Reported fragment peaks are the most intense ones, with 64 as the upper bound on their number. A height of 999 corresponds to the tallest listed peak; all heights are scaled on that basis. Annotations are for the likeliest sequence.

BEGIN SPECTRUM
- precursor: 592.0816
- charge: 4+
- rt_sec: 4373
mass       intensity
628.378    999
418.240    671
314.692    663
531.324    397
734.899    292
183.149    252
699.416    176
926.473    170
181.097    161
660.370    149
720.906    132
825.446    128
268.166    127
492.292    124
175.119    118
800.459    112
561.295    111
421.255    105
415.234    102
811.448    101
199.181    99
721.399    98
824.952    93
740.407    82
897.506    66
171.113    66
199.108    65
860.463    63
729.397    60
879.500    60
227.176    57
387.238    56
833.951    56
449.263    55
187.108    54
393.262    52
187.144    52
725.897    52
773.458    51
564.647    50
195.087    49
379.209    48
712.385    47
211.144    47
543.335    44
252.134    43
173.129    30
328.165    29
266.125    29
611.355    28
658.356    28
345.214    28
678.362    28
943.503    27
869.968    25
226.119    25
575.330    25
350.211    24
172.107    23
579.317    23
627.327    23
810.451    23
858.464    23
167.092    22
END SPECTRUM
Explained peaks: 175.119 is y1 +R; 418.240 is y4 +GSV; 531.324 is y5 +I; 628.378 is y6 +P; 314.692 is y6^2; 699.416 is y7 +A; 350.211 is y7^2; 800.459 is y8 +T; 897.506 is y9 +P; 449.263 is y9^2; 227.176 is b2 +IL; 421.255 is b4 +GH; 492.292 is b5 +A; 740.407 is b7 +TF; 811.448 is b8 +A; 926.473 is b9 +D; 734.899 is b14^2; 833.951 is b16^2 +PT; 172.107 is y3-H2O^2; 611.355 is y6-NH3; 879.500 is y9-H2O; 575.330 is b6-H2O; 725.897 is b14-H2O^2; 824.952 is b16-H2O^2; 825.446 is b16-NH3^2; 860.463 is b17-H2O^2; 199.181 is a2; 393.262 is a4; 167.092 is int(GH-CO); 171.113 is int(LG); 181.097 is int(PT-H2O); 183.149 is int(PI-CO); 187.108 is int(SV); 195.087 is int(GH); 199.108 is int(PT); 211.144 is int(PI); 266.125 is int(GHA); 268.166 is int(PGL); 379.209 is int(LGHA); 415.234 is int(PGLF)
Rank 1: ILGHATFADKPGLFPTAPIGSVR
How sure: 0.99
Matched intensity: 83%; Precursor neutral mass: 2364.297 Da; Order not fixed by the main ion series: G3-H4, T6-F7, K10-F14, G20-V22

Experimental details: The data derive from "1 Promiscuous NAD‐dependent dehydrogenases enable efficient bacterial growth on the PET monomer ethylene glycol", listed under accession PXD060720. The origin of the sample is Paracoccus denitrificans SD1. Enzyme: trypsin. Acquired on Orbitrap Exploris 480 with HCD.